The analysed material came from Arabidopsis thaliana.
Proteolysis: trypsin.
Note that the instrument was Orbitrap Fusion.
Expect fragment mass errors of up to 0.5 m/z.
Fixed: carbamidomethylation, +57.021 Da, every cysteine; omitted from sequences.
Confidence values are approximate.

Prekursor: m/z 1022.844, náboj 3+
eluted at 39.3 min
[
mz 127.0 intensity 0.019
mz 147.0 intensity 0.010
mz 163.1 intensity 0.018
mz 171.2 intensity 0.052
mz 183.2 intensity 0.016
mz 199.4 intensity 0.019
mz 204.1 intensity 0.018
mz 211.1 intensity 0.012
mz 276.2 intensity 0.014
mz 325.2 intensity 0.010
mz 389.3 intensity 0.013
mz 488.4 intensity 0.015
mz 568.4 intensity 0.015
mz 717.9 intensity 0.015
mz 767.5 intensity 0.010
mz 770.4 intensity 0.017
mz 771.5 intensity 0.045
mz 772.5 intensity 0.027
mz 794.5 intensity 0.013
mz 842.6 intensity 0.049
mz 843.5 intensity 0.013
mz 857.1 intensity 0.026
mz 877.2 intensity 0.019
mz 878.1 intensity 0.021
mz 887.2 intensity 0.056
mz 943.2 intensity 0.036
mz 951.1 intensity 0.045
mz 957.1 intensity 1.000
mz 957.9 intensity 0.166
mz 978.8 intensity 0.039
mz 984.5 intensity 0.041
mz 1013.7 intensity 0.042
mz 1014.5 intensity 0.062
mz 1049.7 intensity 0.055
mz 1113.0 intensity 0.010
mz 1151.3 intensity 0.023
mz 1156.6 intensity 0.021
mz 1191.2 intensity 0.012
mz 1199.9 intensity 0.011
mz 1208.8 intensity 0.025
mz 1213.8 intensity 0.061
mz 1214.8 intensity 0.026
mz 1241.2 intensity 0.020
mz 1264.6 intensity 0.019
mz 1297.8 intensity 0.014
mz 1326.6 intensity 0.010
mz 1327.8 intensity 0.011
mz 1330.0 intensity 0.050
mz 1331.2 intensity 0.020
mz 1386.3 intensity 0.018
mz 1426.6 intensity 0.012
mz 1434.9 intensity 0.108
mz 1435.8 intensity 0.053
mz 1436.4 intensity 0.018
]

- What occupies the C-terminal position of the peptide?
  Lysine, symbol K.

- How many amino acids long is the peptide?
  Residues: 29.

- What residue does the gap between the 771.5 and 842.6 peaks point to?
  The gap amounts to 71.1; the matching residue is alanine (A) at residue mass 71.0.

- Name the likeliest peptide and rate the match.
  VVPINQDSDTKPKEETEGDAAAPADVIEK 99%

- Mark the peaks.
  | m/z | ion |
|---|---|
| 171.2 | a(2) |
| 771.5 | y(7) |
| 772.5 | y(7) iso1 |
| 842.6 | y(8) |
| 843.5 | y(8) iso1 |
| 878.1 | y(17)-H2O(2+) |
| 887.2 | y(17)(2+) |
| 957.1 | y(27)(3+) |
| 1151.3 | y(22)(2+) |
| 1156.6 | y(12) |
| 1208.8 | y(23)(2+) |
| 1330.0 | y(25)(2+) |
| 1434.9 | y(27)(2+) |

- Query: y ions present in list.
  y7, y8, y12, y17, y22, y23, y25 and y27.

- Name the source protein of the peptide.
  Neurofilament protein-like protein (At3g05900, F4J9K9), residues 377 to 405 (not unique: other genes encoding it, 2).

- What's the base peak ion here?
  m/z 957.1 is identified as y(27)(3+), representing the last 27 residues (PINQDSDTKPKEETEGDAAAPADVIEK), charge 3+.